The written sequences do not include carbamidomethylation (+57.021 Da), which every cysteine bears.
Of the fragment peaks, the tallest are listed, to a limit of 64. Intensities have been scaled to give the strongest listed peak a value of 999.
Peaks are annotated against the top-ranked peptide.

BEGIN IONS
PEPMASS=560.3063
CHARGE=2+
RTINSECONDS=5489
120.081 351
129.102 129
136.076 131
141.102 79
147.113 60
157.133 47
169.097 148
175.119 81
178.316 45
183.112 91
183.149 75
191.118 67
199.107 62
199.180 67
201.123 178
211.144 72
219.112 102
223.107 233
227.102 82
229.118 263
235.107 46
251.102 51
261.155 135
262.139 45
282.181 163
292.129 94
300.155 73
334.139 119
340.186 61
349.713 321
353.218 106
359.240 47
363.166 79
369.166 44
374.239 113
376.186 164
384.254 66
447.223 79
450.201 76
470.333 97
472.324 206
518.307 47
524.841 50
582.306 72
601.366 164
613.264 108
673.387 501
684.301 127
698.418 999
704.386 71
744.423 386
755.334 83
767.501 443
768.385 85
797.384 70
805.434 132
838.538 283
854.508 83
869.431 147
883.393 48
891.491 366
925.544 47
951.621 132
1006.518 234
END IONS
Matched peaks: 147.11 is y_1, 261.16 is y_2, 374.24 is y_3, 673.39 is y_6, 744.42 is y_7, 891.49 is y_8, 1006.52 is y_9, 229.12 is b_2, 376.19 is b_3, 447.22 is b_4, 129.10 is y_1-H2O, 201.12 is a_2, 300.16 is LGE internal, 334.14 is DFA internal, 120.08 is imm F
First choice: LDFALGELNK (almost certain)
Elemental formula: C51H82N12O16
Mass error: +0.8 ppm
Explained intensity: 34%
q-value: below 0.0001
Observed mass: 1118.598 Da
Order taken from the database: L5-E7
Probable second peptide in the scan: YQAYTQAGVPELLAR/3 at m/z 560.63, with 175.12 is y_1, 292.13 is b_2, 359.24 is y_3, 363.17 is b_3, 472.32 is y_4, 601.37 is y_5, 698.42 is y_6, 755.33 is b_6, 854.51 is y_8, 883.39 is b_8, 925.54 is y_9

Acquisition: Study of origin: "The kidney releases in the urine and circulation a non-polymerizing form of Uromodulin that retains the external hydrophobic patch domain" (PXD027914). The protease used was trypsin. Fragmentation type: HCD.